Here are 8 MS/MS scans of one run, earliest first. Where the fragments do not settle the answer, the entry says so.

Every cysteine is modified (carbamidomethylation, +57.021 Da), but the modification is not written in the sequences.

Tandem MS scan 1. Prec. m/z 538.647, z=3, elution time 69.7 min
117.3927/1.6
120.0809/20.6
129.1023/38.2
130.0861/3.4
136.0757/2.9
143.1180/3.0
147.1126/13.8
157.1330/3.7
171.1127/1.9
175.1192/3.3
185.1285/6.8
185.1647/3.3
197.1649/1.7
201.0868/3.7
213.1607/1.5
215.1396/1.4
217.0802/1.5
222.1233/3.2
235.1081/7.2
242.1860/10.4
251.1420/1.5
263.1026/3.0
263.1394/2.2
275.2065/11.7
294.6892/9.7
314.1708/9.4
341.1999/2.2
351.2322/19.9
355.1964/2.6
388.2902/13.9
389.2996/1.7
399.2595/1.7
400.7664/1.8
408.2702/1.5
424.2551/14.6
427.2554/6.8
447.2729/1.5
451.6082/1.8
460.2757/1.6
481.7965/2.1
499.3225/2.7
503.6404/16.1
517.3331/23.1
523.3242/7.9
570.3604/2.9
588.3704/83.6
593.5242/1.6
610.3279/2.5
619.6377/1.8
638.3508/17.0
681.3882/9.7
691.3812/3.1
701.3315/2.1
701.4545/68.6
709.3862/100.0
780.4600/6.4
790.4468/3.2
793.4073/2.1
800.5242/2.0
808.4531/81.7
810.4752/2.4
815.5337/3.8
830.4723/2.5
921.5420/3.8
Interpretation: (+43.01)-IIEQEKEIAELKK, 90%
Formula: C71H124N18O24; Backbone bonds with an ion: 6 of 12; Precursor neutral mass: 1612.919 Da
Peak labels: y1 = 147.1126 | y2 = 275.2065 | y3 = 388.2902 | y4 = 517.3331 | y5 = 588.3704 | y5 2+ = 294.6892 | y6 = 701.4545 | y6 2+ = 351.2322 | y1-NH3 = 130.0861 | y4-H2O = 499.3225 | y5-H2O = 570.3604 | a1 = 129.1023 | a2 = 242.1860 | int IA-CO = 157.1330 | int IA = 185.1285 | int AE = 201.0868 | int EIA = 314.1708 | int IAEL = 427.2554

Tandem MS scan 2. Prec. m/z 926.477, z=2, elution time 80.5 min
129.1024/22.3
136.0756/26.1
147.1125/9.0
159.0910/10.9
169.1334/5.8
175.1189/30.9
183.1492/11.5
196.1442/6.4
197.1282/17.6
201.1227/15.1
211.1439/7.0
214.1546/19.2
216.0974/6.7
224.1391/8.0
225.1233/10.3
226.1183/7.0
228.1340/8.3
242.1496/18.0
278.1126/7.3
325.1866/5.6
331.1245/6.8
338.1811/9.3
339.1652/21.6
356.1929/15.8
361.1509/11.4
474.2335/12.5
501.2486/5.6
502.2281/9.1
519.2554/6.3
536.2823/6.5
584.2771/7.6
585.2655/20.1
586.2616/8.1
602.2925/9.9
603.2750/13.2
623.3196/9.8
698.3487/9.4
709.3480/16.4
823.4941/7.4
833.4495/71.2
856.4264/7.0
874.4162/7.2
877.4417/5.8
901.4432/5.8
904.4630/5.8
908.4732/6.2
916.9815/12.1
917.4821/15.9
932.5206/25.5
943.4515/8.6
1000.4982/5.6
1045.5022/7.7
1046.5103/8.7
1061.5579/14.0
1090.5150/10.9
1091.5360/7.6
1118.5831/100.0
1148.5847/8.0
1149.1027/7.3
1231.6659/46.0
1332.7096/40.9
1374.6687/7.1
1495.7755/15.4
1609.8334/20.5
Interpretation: QLNYTIGEVPISFVDR with an M+1 precursor, 90%
Formula: C84H131N21O26; Backbone bonds with an ion: 11 of 15; Precursor neutral mass: 1850.939 Da (M+1 peak)
Peak labels: y1 = 175.1189 | y4 = 536.2823 | y5 = 623.3196 | y7 = 833.4495 | y8 = 932.5206 | y9 = 1061.5579 | y10 = 1118.5831 | y11 = 1231.6659 | y12 = 1332.7096 | y13 = 1495.7755 | y14 = 1609.8334 | b2 = 242.1496 | b3 = 356.1929 | b4 = 519.2554 | b2-H2O = 224.1391 | b2-NH3 = 225.1233 | b3-H2O = 338.1811 | b3-NH3 = 339.1652 | b4-H2O = 501.2486 | b4-NH3 = 502.2281 | b5-H2O = 602.2925 | b5-NH3 = 603.2750 | b8-H2O = 901.4432 | a2 = 214.1546 | precursor-H2O 2+ = 916.9815 | int VP-CO = 169.1334 | int PI-CO = 183.1492 | int VP = 197.1282 | int IS = 201.1227 | int PI = 211.1439 | int LN = 228.1340 | int NY = 278.1126 | imm. Y = 136.0756 | precursor-H2O 2+ iso1 = 917.4821

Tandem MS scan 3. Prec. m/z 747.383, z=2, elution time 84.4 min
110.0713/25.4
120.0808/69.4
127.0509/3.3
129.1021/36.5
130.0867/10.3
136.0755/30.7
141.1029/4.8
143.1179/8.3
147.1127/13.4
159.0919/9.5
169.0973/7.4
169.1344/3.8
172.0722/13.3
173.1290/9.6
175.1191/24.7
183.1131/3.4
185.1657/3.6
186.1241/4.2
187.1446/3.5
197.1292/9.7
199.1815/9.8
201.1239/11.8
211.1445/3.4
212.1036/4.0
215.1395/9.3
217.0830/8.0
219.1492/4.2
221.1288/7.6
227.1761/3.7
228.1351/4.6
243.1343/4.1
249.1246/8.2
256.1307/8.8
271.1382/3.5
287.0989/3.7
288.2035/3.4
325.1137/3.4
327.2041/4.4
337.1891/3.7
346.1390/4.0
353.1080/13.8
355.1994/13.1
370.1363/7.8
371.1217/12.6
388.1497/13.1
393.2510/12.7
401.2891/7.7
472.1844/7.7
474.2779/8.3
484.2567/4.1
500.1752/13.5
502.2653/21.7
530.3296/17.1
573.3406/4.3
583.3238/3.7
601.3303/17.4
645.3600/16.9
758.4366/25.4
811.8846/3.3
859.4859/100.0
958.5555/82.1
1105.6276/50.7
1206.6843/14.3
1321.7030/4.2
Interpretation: GNDTFVTLDEILR with an M+1 precursor, 90%
Formula: C65H105N17O23; Backbone bonds with an ion: 11 of 12; Precursor neutral mass: 1492.751 Da (M+1 peak)
Peak labels: y1 = 175.1191 | y2 = 288.2035 | y3 = 401.2891 | y4 = 530.3296 | y5 = 645.3600 | y6 = 758.4366 | y7 = 859.4859 | y8 = 958.5555 | y9 = 1105.6276 | y10 = 1206.6843 | y11 = 1321.7030 | b2 = 172.0722 | b3 = 287.0989 | b4 = 388.1497 | b4-H2O = 370.1363 | b4-NH3 = 371.1217 | int VT-CO = 173.1290 | int VT-H2O = 183.1131 | int TL-CO = 187.1446 | int TL-H2O = 197.1292 | int IL-CO = 199.1815 | int VT = 201.1239 | int TL = 215.1395 | int DT = 217.0830 | int TF-CO = 221.1288 | int IL = 227.1761 | int EI = 243.1343 | int TF = 249.1246 | imm. F = 120.0808

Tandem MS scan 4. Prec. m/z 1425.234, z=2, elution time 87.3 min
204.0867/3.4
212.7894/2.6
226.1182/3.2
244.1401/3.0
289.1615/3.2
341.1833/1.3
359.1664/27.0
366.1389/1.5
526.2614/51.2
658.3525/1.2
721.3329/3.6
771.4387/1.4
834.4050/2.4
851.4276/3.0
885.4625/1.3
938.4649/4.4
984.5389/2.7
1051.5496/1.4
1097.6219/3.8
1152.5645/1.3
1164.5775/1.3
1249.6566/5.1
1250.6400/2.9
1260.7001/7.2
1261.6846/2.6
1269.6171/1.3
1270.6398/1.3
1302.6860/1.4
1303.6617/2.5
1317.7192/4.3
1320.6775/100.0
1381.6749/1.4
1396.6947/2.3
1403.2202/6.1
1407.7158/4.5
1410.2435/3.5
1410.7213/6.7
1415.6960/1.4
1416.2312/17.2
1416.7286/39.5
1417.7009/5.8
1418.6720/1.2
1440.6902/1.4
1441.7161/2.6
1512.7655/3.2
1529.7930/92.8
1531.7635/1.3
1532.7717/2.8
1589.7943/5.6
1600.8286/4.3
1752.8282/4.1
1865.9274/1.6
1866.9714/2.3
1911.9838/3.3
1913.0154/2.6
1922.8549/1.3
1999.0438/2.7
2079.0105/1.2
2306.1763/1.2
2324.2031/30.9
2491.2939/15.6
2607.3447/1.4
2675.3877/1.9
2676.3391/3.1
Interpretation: RSDSVILNVLYGPDAPTISPLN(+0.98)TSYR, 99%
Formula: C126H201N33O42; Backbone bonds with an ion: 16 of 25; Precursor neutral mass: 2848.453 Da
Peak labels: y4 = 526.2614 | y7 = 851.4276 | y8 = 938.4649 | y9 = 1051.5496 | y11 = 1249.6566 | y12 = 1320.6775 | y14 = 1532.7717 | y15 = 1589.7943 | y16 = 1752.8282 | y17 = 1865.9274 | y19 = 2079.0105 | y23 = 2491.2939 | y24 2+ = 1303.6617 | b2 = 244.1401 | b3 = 359.1664 | b6 = 658.3525 | b7 = 771.4387 | b8 = 885.4625 | b9 = 984.5389 | b10 = 1097.6219 | b11 = 1260.7001 | b12 = 1317.7192 | b14 = 1529.7930 | b15 = 1600.8286 | b18 = 1911.9838 | b19 = 1999.0438 | b22 = 2324.2031 | b25 = 2675.3877 | y7-NH3 = 834.4050 | y12-H2O = 1302.6860 | y13-H2O = 1417.7009 | y13-NH3 = 1418.6720 | y25-NH3 = 2676.3391 | b14-NH3 = 1512.7655 | b22-H2O = 2306.1763 | precursor-H2O 2+ = 1416.2312 | precursor-NH3 2+ = 1416.7286

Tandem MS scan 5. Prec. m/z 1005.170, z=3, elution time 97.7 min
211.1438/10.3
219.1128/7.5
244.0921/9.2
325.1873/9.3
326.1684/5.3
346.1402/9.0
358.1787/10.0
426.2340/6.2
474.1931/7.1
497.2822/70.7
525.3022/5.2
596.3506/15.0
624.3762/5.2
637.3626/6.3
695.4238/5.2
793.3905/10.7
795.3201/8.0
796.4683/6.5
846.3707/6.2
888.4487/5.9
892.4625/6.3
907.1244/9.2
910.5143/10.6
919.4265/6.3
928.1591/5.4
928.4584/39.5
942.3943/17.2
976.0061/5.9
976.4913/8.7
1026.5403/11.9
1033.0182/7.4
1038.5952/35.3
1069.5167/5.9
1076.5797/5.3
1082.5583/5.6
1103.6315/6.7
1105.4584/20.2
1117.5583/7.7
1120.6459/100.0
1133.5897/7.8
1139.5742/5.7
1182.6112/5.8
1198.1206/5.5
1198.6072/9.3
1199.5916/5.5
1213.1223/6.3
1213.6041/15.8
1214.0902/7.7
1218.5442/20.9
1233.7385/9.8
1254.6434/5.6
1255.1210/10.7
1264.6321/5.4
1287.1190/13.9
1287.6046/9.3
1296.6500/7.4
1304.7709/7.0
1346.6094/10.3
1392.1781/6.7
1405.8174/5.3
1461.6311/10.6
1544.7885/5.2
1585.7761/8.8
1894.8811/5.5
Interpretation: YPQDYQFYIQN(+0.98)FTALPLNTVVPPQR, 80%; or YPQDYQFYIQ(+0.98)NFTALPLNTVVPPQR, 15%
Precursor neutral mass: 3012.488 Da
Peak labels, assuming the first: y4 = 497.2822 | y5 = 596.3506 | y6 = 695.4238 | y7 = 796.4683 | y8 = 910.5143 | y10 = 1120.6459 | y11 = 1233.7385 | y12 = 1304.7709 | y13 = 1405.8174 | b6 = 795.3201 | b7 = 942.3943 | b8 = 1105.4584 | b9 = 1218.5442 | b10 = 1346.6094 | b11 = 1461.6311 | y10-NH3 = 1103.6315 | int LP = 211.1438 | int QD = 244.0921 | int PLN = 325.1873 | int PLNT = 426.2340 | int PLNTV = 525.3022

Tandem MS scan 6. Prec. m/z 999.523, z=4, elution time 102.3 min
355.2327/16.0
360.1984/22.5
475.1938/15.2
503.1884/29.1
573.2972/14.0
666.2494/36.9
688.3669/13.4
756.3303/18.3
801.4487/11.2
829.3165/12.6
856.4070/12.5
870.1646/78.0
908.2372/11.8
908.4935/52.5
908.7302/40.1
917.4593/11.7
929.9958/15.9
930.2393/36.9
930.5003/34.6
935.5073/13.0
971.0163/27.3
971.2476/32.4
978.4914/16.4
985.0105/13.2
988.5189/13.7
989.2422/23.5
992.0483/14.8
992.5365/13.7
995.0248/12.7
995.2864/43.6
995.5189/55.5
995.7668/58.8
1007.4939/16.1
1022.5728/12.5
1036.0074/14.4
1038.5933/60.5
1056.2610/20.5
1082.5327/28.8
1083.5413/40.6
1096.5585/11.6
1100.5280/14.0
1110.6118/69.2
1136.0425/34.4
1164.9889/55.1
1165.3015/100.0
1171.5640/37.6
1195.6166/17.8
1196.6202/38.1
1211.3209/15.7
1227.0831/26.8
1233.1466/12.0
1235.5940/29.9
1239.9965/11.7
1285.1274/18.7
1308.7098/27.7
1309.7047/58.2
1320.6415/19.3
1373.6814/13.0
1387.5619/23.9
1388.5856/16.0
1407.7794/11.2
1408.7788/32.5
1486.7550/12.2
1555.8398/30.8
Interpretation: DYSHYYTTIQDLRDKILGATIENSRIVLQIDNAR, 90%
Formula: C175H280N50O57; Backbone bonds with an ion: 10 of 33; Precursor neutral mass: 3994.063 Da
Peak labels: y3 = 360.1984 | y17 2+ = 935.5073 | y18 2+ = 992.0483 | y23 3+ = 870.1646 | y27 3+ = 1022.5728 | y28 3+ = 1056.2610 | y29 3+ = 1110.6118 | y31 4+ = 908.2372 | y32 4+ = 929.9958 | b4 = 503.1884 | b5 = 666.2494 | b6 = 829.3165 | b11 = 1387.5619 | b18-NH3 2+ = 1083.5413 | a4 = 475.1938 | precursor-H2O 4+ = 995.0248 | int LQI = 355.2327 | y32 4+ iso1 = 930.2393

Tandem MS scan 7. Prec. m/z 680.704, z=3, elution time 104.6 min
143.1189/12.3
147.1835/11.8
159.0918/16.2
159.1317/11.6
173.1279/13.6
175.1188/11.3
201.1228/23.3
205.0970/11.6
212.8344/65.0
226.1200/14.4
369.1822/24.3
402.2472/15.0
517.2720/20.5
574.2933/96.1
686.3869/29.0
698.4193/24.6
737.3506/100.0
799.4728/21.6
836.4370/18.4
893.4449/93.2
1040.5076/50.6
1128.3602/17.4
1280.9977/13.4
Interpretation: VTPQSLFILFGVYGDVQR with an M+1 precursor, 90%
Formula: C96H147N23O26; Backbone bonds with an ion: 8 of 17; Precursor neutral mass: 2039.090 Da (M+1 peak)
Peak labels: y1 = 175.1188 | y3 = 402.2472 | y4 = 517.2720 | y5 = 574.2933 | y6 = 737.3506 | y6 2+ = 369.1822 | y8 = 893.4449 | y9 = 1040.5076 | b2 = 201.1228 | a2 = 173.1279 | int FG = 205.0970 | int PQ = 226.1200 | int PQSLFI = 686.3869

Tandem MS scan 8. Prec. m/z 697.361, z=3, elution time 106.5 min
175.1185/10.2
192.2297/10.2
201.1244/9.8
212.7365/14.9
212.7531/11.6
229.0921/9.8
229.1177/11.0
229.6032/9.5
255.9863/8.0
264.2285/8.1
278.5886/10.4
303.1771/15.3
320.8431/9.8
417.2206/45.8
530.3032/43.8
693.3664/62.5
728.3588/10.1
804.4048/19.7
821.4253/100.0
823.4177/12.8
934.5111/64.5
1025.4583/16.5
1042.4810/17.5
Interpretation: NNDGNLVIDSLLQYINQR with an M+1 precursor, 90%
Formula: C89H145N27O31; Backbone bonds with an ion: 9 of 17; Precursor neutral mass: 2089.061 Da (M+1 peak)
Peak labels: y1 = 175.1185 | y2 = 303.1771 | y3 = 417.2206 | y4 = 530.3032 | y5 = 693.3664 | y6 = 821.4253 | y7 = 934.5111 | b2 = 229.0921 | b10 = 1042.4810 | y6-NH3 = 804.4048 | b10-NH3 = 1025.4583 | int SL = 201.1244 | int ID = 229.1177

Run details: Taxon: Homo sapiens. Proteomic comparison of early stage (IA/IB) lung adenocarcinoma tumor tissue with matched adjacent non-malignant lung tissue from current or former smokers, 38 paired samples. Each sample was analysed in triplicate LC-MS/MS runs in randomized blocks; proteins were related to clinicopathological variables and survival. Recorded for this sample: material: lung tissue; clinical group: lung adenocarcinoma tumor; method: nanoLC-MS/MS, Q Exactive Plus, data-dependent, label-free. Enzymatic digestion was performed using trypsin. Fragmentation mode: HCD.